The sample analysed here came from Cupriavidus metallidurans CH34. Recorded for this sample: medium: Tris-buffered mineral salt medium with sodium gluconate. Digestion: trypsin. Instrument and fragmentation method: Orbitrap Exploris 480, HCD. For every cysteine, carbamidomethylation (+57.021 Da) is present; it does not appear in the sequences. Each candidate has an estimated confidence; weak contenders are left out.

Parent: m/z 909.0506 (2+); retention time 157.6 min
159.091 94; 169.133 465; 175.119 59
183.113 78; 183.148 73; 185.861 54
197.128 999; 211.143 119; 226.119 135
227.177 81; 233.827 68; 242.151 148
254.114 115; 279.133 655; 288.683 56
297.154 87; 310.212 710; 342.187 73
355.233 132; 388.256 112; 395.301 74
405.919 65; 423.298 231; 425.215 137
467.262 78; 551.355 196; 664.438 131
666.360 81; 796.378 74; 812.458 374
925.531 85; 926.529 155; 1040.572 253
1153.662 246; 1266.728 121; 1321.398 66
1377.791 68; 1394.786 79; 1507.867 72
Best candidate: PVILQLLDLPQAQAAVK
Est. probability: 99%
Next best: nothing close
Formula: C84H145N21O23; Monoisotopic mass: 1816.0822 Da; Precursor mass error: +2.4 ppm; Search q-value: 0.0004; From protein: Malate dehydrogenase (mdh, Q1LKG0); Location: 36-52; Neutral mass: 1816.087 Da; Specificity: one end was not made by the enzyme
Explained peaks:
* 388.256 = y4
* 812.458 = y8
* 925.531 = y9
* 1040.572 = y10
* 1153.662 = y11
* 1266.728 = y12
* 1394.786 = y13
* 1507.867 = y14
* 197.128 = b2
* 310.212 = b3
* 423.298 = b4
* 551.355 = b5
* 664.438 = b6
* 1377.791 = y13-NH3
* 169.133 = a2
* 395.301 = a4
* 183.148 = LP-CO internal
* 211.143 = LP internal
* 226.119 = PQ internal
* 227.177 = IL internal
* 242.151 = LQ internal
* 297.154 = PQA internal
* 355.233 = ILQ internal
* 425.215 = PQAQ internal